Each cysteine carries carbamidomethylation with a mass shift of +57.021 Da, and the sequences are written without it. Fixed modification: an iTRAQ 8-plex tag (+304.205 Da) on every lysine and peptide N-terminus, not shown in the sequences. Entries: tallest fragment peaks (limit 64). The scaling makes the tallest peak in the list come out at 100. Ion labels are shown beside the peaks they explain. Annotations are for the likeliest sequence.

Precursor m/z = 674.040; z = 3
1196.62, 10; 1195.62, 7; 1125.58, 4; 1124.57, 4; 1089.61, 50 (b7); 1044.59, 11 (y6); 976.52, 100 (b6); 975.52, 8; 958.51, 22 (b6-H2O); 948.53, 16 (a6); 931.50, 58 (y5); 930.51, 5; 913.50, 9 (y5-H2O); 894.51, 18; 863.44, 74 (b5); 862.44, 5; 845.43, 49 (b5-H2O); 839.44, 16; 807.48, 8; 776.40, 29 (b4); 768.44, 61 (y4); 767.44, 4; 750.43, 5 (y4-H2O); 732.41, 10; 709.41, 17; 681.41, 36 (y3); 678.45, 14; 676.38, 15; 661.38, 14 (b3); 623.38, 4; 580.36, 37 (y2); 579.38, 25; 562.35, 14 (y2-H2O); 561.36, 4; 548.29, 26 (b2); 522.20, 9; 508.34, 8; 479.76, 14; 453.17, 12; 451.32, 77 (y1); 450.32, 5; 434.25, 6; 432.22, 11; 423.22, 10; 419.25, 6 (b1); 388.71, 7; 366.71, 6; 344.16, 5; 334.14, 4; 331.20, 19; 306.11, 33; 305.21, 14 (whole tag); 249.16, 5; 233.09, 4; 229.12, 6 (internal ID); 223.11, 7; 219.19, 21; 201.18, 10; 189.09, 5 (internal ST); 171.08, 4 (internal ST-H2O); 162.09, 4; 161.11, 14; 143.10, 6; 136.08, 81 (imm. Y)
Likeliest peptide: NEIDSLIYSTEK
Confidence: very strong
Runners-up: none found
PTMs: only the fixed ones | Formula: C75[13C]14H146N20[15N]2O30 | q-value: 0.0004 | Neutral mass: 2019.098 Da | Order not fixed by the main ion series: none

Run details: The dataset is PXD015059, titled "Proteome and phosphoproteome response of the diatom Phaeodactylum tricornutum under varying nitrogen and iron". Sample source (organism): Phaeodactylum tricornutum. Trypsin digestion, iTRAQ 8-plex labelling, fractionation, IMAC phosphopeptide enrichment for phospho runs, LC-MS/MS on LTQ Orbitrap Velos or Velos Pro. The sample: material: cells. Proteins were cut into peptides with trypsin. Instrument used: LTQ Orbitrap Velos.